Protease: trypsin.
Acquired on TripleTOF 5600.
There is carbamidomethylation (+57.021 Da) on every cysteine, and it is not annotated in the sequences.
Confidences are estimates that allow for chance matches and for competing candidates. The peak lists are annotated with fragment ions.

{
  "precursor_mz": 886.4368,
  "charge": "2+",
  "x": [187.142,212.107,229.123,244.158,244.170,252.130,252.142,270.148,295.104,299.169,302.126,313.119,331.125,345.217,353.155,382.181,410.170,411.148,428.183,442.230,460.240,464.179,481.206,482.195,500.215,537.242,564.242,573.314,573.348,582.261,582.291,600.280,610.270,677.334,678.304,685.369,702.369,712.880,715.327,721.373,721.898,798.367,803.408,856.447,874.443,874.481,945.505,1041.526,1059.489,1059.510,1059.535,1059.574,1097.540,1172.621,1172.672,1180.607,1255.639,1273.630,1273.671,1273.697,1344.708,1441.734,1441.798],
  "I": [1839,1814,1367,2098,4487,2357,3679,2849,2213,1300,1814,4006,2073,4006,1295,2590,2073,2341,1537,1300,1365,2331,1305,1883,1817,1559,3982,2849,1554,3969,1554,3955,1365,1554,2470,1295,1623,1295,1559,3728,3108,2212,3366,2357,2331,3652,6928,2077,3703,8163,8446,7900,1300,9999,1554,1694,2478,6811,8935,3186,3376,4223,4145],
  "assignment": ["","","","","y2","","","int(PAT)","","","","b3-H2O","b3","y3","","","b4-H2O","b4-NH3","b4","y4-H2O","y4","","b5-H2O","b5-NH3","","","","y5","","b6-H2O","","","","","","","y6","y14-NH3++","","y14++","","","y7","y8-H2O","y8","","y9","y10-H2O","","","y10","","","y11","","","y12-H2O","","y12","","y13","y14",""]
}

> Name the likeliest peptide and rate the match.
ESNPATINAATELDTPK
Posterior probability: 0.99

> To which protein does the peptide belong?
Tenascin (TNC, P24821), residues 973 to 989.

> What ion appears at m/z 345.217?
m/z 345.217 is assigned as y3, that is, the last 3 residues (TPK), charge 1+.